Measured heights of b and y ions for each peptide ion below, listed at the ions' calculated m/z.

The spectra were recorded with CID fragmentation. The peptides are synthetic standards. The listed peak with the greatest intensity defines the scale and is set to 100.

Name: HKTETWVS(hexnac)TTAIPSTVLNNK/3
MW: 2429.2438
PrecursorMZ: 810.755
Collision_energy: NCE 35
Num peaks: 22
375.199 2 y3
436.745 13 y8(2+)
441.727 2 b7(2+)
488.283 4 y4
493.287 3 y9(2+)
586.783 6 b8(2+)
587.351 2 y5
629.854 1 y12(2+)
688.399 3 y6
723.349 4 b11(2+)
775.431 2 y7
779.891 40 b12(2+)
783.378 11 b6
872.484 100 y8
882.447 6 b7
985.568 15 y9
1028.533 1 b17(2+)
1056.605 7 y10
1085.555 1 b18(2+)
1142.576 1 b19(2+)
1157.652 3 y11
1172.558 1 b8

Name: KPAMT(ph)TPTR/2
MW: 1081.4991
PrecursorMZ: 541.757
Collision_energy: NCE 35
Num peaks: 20
175.119 13 y1
226.155 68 b2
276.167 4 y2
297.192 4 b3
355.651 2 b6(2+)
373.219 29 y3
393.664 4 y6(2+)
404.177 3 b7(2+)
428.233 34 b4
429.183 23 y7(2+)
474.267 70 y4
477.709 64 y8(2+)
609.247 13 b5
655.281 5 y5
710.294 9 b6
786.322 9 y6
807.347 3 b7
857.359 100 y7
908.395 7 b8
954.411 23 y8

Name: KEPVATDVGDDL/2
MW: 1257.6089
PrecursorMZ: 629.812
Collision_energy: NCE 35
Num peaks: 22
247.129 21 y2
258.145 17 b2
355.198 9 b3
362.156 3 y3
419.177 25 y4
420.727 5 b8(2+)
449.237 1 b9(2+)
454.266 79 b4
506.751 5 b10(2+)
518.246 36 y5
525.303 63 b5
564.264 65 b11(2+)
734.320 54 y7
741.378 48 b7
805.357 68 y8
840.446 100 b8
897.468 14 b9
904.426 2 y9
1001.479 62 y10
1012.495 51 b10
1127.521 21 b11
1130.521 4 y11

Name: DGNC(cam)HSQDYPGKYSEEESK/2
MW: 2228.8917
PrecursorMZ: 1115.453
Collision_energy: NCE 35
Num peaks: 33
447.129 1 b4
492.230 4 y4
584.188 6 b5
621.273 2 y5
671.220 5 b6
708.305 11 y6
799.279 15 b7
823.863 1 y14(2+)
871.368 16 y7
892.392 8 y15(2+)
914.306 57 b8
934.363 3 b16(2+)
972.407 5 y16(2+)
999.463 20 y8
1029.429 4 y17(2+)
1042.400 14 b18(2+)
1056.484 8 y9
1057.940 100 y18(2+)
1077.369 54 b9
1153.537 57 y10
1174.422 2 b10
1231.443 1 b11
1316.600 62 y11
1359.538 7 b12
1431.627 10 y12
1522.602 2 b13
1559.686 3 y13
1609.634 2 b14
1646.718 8 y14
1738.676 4 b15
1783.777 2 y15
1867.719 4 b16
1996.761 2 b17

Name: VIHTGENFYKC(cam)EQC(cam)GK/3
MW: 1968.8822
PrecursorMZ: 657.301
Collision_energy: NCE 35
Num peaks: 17
350.219 14 b3
451.266 5 b4
455.199 3 y7(2+)
492.223 3 y4
536.731 3 y8(2+)
610.265 3 y9(2+)
621.266 8 y5
637.330 5 b6
667.287 8 y10(2+)
760.319 41 y12(2+)
781.297 14 y6
810.843 92 y13(2+)
879.372 100 y14(2+)
898.442 3 b8
909.392 5 y7
912.396 3 b15(2+)
1061.505 5 b9

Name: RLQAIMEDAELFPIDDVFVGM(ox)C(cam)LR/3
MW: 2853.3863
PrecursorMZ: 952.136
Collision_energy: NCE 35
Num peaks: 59
288.203 2 y2
326.649 4 y5(2+)
357.210 1 b6(2+)
376.183 3 y6(2+)
398.251 5 b3
421.731 2 b7(2+)
448.234 13 y3
449.717 6 y7(2+)
469.288 3 b4
479.245 2 b8(2+)
499.252 2 y8(2+)
514.763 7 b9(2+)
556.765 3 y9(2+)
579.285 21 b10(2+)
582.372 11 b5
595.269 16 y4
614.278 3 y10(2+)
635.827 34 b11(2+)
652.291 100 y5
670.820 5 y11(2+)
709.361 38 b12(2+)
713.413 9 b6
719.347 89 y12(2+)
751.359 46 y6
757.887 7 b13(2+)
792.881 45 y13(2+)
814.429 10 b14(2+)
842.455 16 b7
849.423 10 y14(2+)
871.943 9 b15(2+)
898.427 67 y7
913.944 10 y15(2+)
929.456 10 b16(2+)
957.482 4 b8
978.990 11 b17(2+)
997.496 14 y8
1006.976 4 y17(2+)
1028.519 18 b9
1052.525 40 b18(2+)
1071.498 4 y18(2+)
1102.059 81 b19(2+)
1112.523 11 y9
1130.570 22 b20(2+)
1137.018 3 y19(2+)
1157.562 30 b10
1193.560 2 y20(2+)
1204.087 10 b21(2+)
1227.550 15 y10
1229.079 12 y21(2+)
1270.646 31 b11
1284.103 5 b22(2+)
1293.108 3 y22(2+)
1340.634 44 y11
1349.650 2 y23(2+)
1417.714 52 b12
1437.687 58 y12
1514.767 1 b13
1584.755 7 y13
1627.851 2 b14

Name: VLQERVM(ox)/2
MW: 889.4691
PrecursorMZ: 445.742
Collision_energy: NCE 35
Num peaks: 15
166.053 8 y1
213.160 31 b2
265.122 8 y2
313.685 1 b5(2+)
339.666 58 y5(2+)
341.218 13 b3
363.219 1 b6(2+)
396.208 16 y6(2+)
421.223 11 y3
470.261 4 b4
550.265 39 y4
626.362 9 b5
678.324 100 y5
725.430 14 b6
791.408 3 y6

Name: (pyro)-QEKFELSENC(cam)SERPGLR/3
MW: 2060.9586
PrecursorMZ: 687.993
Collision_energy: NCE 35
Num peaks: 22
241.082 2 b2
258.626 1 b4(2+)
299.693 3 y5(2+)
369.177 5 b3
407.730 1 y7(2+)
442.277 9 y4
516.245 19 b4
544.748 21 b9(2+)
598.378 3 y5
609.288 13 y10(2+)
624.764 2 b10(2+)
645.288 12 b5
652.804 72 y11(2+)
709.346 71 y12(2+)
758.372 6 b6
773.868 100 y13(2+)
810.852 2 b13(2+)
845.404 1 b7
847.402 88 y14(2+)
911.449 2 y15(2+)
944.431 2 b16(2+)
974.484 1 y8

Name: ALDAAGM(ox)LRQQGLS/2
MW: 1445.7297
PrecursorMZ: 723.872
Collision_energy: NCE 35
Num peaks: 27
300.155 13 b3
371.193 8 b4
404.214 9 y4
442.230 21 b5
458.239 4 b9(2+)
474.750 3 y8(2+)
499.251 5 b6
503.261 1 y9(2+)
522.269 4 b10(2+)
532.273 41 y5
538.779 8 y10(2+)
574.298 28 y11(2+)
586.298 8 b11(2+)
614.809 9 b12(2+)
631.812 39 y12(2+)
646.286 26 b7
671.351 22 b13(2+)
688.374 80 y6
759.371 37 b8
801.458 41 y7
915.472 67 b9
948.493 16 y8
1005.515 100 y9
1043.530 29 b10
1076.552 28 y10
1147.589 8 y11
1262.616 7 y12

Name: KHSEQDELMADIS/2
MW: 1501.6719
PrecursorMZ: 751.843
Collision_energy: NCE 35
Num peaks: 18
266.161 2 b2
405.198 1 y4
484.228 1 b8(2+)
536.238 2 y5
549.748 6 b9(2+)
585.266 8 b10(2+)
610.294 2 b5
642.780 85 b11(2+)
649.323 2 y6
687.796 2 y12(2+)
699.322 100 b12(2+)
725.321 4 b6
854.364 4 b7
967.448 10 b8
1098.488 10 b9
1169.526 7 b10
1237.525 3 y11
1284.552 6 b11

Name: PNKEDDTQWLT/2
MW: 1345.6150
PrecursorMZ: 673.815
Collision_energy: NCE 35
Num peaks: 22
212.103 4 b2
233.150 5 y2
340.198 9 b3
419.229 6 y3
464.704 2 b8(2+)
469.241 8 b4
547.287 6 y4
557.744 33 b9(2+)
584.267 30 b5
614.286 100 b10(2+)
625.288 1 y10(2+)
648.335 7 y5
699.294 24 b6
763.362 2 y6
800.342 13 b7
878.389 1 y7
928.401 30 b8
1007.432 3 y8
1114.480 28 b9
1135.527 4 y9
1227.564 2 b10
1249.570 2 y10